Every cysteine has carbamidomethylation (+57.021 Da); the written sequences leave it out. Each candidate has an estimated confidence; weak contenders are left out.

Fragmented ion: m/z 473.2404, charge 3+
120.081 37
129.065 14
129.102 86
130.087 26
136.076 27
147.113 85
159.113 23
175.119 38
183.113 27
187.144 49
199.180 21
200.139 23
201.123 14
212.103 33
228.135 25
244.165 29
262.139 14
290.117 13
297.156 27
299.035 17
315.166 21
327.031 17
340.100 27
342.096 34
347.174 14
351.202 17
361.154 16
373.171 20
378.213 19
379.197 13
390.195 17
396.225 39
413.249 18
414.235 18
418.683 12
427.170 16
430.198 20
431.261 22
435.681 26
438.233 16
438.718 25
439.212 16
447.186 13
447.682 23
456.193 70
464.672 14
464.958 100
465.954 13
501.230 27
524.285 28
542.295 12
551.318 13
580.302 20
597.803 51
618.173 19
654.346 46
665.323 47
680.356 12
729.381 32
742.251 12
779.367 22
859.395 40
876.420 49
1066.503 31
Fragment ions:
ion	m/z
Imm-F	120.081
y1-H2O	129.102
y1-NH3	130.087
y1	147.113
a2	200.139
b2	228.135
y2	262.139
b3-H2O	297.156
b3	315.166
y3-NH3	373.171
y3	390.195
b4-H2O	396.225
b4	414.235
y7-NH3²⁺	430.198
y7²⁺	438.718
y4-NH3	501.230
b5-H2O	524.285
b5	542.295
y5	665.323
y6	779.367
y7-NH3	859.395
y7	876.420
Suggested sequence: QVSVQPNFQQDK
Confidence: confident
PTMs: none; Precursor error: -0.3 ppm; Cleavages seen: 9 of 11; Protein match: Prostaglandin-H2 D-isomerase (PTGDS, P41222); Position in protein: 27-38; Organism: Homo sapiens; Order taken from the database: Q1-V2, F8-Q9

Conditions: The sample material stems from Homo sapiens. For these spectra the fragmentation method was HCD.